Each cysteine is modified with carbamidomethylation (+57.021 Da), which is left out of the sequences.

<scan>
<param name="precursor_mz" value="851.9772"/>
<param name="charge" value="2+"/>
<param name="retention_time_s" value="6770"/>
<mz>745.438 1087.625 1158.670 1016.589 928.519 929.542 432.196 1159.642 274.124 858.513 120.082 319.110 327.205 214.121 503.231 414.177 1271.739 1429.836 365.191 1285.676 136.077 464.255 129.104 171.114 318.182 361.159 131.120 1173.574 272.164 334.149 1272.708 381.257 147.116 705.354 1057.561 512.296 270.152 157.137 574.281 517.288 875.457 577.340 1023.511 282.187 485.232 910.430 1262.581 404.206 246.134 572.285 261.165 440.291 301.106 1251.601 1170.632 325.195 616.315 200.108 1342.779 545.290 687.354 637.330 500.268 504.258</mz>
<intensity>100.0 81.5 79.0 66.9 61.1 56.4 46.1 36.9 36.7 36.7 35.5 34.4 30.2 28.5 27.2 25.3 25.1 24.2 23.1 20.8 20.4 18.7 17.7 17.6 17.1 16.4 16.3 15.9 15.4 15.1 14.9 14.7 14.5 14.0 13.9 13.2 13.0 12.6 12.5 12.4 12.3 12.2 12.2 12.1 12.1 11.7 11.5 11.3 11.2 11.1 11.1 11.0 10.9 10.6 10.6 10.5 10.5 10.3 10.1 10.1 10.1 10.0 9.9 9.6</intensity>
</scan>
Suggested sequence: ICSALAASALPALVMSK
Probability: 0.99
Modifications: only the fixed ones | Elemental formula: C74H131N19O22S2 | Monoisotopic mass: 1701.9157 Da | Mass error: +14.1 ppm | Intensity explained: 56% | Bond coverage: 13 of 16 | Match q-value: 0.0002 | Protein match: Large ribosomal subunit protein uL4 (RPL4, P36578) | Protein positions: 124-140 | Species: Homo sapiens | Observed mass: 1701.940 Da | Cleavage: one end was not made by the enzyme
Ion assignments: y1-H2O = 129.104; y1 = 147.116; a2 = 246.134; int(SAL) = 272.164; b2 = 274.124; int(CSA) = 319.110; int(ALAA) = 327.205; b3 = 361.159; y3 = 365.191; b4-H2O = 414.177; b4 = 432.196; y4 = 464.255; int(PALVM) = 512.296; y5 = 577.340; b6 = 616.315; b7 = 687.354; y7 = 745.438; y8 = 858.513; y9 = 929.542; y10 = 1016.589; y11 = 1087.625; y12 = 1158.670; y13 = 1271.739; y14 = 1342.779; y15 = 1429.836

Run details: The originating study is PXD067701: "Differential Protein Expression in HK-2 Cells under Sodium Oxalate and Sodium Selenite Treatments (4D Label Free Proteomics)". The sample under study is from Homo sapiens. Experimental condition: strain: HK-2; material: cells; treatment: sodium oxalate. The enzyme used for digestion was trypsin. Peptides were fragmented with HCD and the spectra were recorded on Q Exactive.